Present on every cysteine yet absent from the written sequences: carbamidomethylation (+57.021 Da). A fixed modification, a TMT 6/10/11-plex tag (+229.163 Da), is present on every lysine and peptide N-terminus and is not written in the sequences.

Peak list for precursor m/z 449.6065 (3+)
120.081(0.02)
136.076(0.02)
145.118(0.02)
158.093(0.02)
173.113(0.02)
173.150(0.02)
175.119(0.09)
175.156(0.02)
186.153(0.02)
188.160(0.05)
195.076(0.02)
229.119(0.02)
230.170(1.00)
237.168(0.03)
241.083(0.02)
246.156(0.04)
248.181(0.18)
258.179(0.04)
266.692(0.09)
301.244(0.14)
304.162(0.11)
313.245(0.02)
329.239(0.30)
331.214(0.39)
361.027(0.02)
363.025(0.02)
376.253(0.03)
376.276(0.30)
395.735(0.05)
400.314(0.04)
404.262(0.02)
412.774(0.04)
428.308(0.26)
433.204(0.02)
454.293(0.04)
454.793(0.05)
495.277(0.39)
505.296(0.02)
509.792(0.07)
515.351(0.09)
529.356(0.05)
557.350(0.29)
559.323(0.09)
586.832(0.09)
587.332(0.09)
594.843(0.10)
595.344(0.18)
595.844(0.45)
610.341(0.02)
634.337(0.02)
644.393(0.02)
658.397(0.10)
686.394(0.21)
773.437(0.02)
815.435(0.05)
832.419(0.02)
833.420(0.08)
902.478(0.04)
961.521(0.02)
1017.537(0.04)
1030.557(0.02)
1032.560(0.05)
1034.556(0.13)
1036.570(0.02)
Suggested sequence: VVEEERK, 0.99
PTMs: only the fixed ones
Molecular formula: C53[13C]8H105N13[15N]2O18
Mass error: +0.4 ppm
Bonds covered: 6 of 6
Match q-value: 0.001
Protein match: Coiled-coil domain-containing protein 91 (CCDC91, Q7Z6B0)
Location: 321-327
Species: Homo sapiens
Precursor neutral mass: 1345.798 Da
Order not shown by the fragments: none
Annotated peaks:
120.081(0.02) none
136.076(0.02) none
145.118(0.02) none
158.093(0.02) none
173.113(0.02) none
173.150(0.02) none
175.119(0.09) none
175.156(0.02) none
186.153(0.02) none
188.160(0.05) none
195.076(0.02) none
229.119(0.02) none
230.170(1.00) cleaved tag
237.168(0.03) none
241.083(0.02) none
246.156(0.04) none
248.181(0.18) none
258.179(0.04) y2-NH3 2+
266.692(0.09) y2 2+
301.244(0.14) a1
304.162(0.11) none
313.245(0.02) none
329.239(0.30) b1
331.214(0.39) y3 2+
361.027(0.02) none
363.025(0.02) none
376.253(0.03) none
376.276(0.30) y1
395.735(0.05) y4 2+
400.314(0.04) a2
404.262(0.02) none
412.774(0.04) none
428.308(0.26) b2
433.204(0.02) none
454.293(0.04) none
454.793(0.05) none
495.277(0.39) none
505.296(0.02) none
509.792(0.07) y6 2+
515.351(0.09) y2-NH3
529.356(0.05) a3
557.350(0.29) b3
559.323(0.09) none
586.832(0.09) none
587.332(0.09) none
594.843(0.10) none
595.344(0.18) none
595.844(0.45) none
610.341(0.02) none
634.337(0.02) none
644.393(0.02) y3-NH3
658.397(0.10) a4
686.394(0.21) b4
773.437(0.02) y4-NH3
815.435(0.05) b5
832.419(0.02) none
833.420(0.08) none
902.478(0.04) y5-NH3
961.521(0.02) none
1017.537(0.04) none
1030.557(0.02) none
1032.560(0.05) none
1034.556(0.13) none
1036.570(0.02) none

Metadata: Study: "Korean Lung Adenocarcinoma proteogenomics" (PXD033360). Organism: Homo sapiens. The sample: material: lung tissue; clinical group: never-smoker lung adenocarcinoma without EGFR or ALK alteration; extract: tryptic peptides, high-pH reversed-phase fraction, global proteome; fraction: 1. Enzymatic digestion was performed using trypsin. Acquired on Q Exactive with HCD.